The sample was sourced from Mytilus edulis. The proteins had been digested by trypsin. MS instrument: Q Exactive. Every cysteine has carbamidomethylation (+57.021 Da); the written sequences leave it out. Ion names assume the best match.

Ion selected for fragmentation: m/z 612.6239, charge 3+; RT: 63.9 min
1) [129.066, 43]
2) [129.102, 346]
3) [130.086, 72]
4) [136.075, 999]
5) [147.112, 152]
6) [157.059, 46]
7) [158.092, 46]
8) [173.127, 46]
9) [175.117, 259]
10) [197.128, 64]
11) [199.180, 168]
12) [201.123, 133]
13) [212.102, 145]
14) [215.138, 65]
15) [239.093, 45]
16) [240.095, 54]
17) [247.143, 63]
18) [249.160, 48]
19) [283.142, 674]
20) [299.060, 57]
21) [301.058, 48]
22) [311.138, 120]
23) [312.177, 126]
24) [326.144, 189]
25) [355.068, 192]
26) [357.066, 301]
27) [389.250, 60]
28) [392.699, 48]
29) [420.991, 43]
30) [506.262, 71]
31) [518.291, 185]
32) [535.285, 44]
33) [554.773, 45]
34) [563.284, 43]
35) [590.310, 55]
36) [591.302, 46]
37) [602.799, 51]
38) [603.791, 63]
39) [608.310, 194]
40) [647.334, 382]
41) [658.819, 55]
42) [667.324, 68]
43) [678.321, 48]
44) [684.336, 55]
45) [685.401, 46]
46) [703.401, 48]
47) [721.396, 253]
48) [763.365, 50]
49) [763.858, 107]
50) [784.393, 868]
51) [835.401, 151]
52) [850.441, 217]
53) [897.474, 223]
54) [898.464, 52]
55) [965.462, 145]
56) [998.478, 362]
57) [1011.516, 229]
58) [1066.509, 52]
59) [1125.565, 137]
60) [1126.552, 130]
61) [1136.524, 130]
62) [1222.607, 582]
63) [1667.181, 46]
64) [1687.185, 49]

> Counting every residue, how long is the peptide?
15 residues long.

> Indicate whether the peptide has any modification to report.
No, nothing to report.

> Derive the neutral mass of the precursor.
1834.850 Da, obtained as 3 × (m/z − 1.00728).

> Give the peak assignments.
175.117 y(1), 389.250 y(3), 518.291 y(4), 647.334 y(5), 784.393 y(6), 392.699 y(6)^2, 897.474 y(7), 1011.516 y(8), 506.262 y(8)^2, 1125.565 y(9), 563.284 y(9)^2, 1222.607 y(10), 763.365 y(13)^2, 311.138 b(2), 158.092 y(1)-NH3, 554.773 y(9)-NH3^2, 602.799 y(10)-H2O^2, 667.324 y(11)-H2O^2, 283.142 a(2), 197.128 int LT-H2O, 212.102 int PN, 215.138 int LT, 326.144 int PNN, 136.075 immonium Y

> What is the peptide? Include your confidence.
FYSSEPNNLHEELTR - 0.99